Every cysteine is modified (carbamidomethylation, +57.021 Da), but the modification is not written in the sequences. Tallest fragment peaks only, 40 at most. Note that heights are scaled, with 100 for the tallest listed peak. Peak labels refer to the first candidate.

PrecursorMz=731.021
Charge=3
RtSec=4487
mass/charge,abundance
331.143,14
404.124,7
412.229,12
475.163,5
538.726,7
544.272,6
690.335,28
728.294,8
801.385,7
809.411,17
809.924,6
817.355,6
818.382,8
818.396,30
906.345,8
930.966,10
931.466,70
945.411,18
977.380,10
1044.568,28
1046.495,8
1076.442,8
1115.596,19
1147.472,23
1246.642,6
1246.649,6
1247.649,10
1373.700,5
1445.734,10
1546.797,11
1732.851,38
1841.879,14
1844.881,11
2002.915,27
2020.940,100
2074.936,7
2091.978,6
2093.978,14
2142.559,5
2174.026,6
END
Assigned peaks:
mz,ion
412.23,y4
690.34,y6
818.40,y7
931.47,y8
1044.57,y9
1115.60,y10
1246.64,y11
1445.73,y13
1546.80,y14
809.41,y15 2+
1732.85,y16
930.97,y17 2+
2020.94,y18
2091.98,y19
1046.50,y19 2+
331.14,b3
817.36,b8
945.41,b9
1076.44,b10
1147.47,b11
801.39,y7-NH3
2002.92,y18-H2O
2074.94,y19-NH3
728.29,b7-H2O
404.12,internal-CQD
475.16,internal-ACQD
Candidate peptides: {"VACQDATAQMALLQFMHAGK": "secure, 99%"}
Modifications: only the fixed ones | Formula: C93H151N27O28S3 | Matched intensity: 82% | Bond coverage: 15 of 19 | Neutral mass: 2190.041 Da | Residues whose order the peaks leave open: F15-M16, H17-K20

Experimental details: The sample is from Flavobacterium johnsoniae. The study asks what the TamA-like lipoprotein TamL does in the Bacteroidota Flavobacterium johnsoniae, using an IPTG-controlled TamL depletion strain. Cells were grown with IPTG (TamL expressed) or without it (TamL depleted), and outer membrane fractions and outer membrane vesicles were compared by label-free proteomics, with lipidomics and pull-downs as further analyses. Recorded for this sample: medium: CYE medium. Digestion was done with trypsin. Instrument: timsTOF Pro.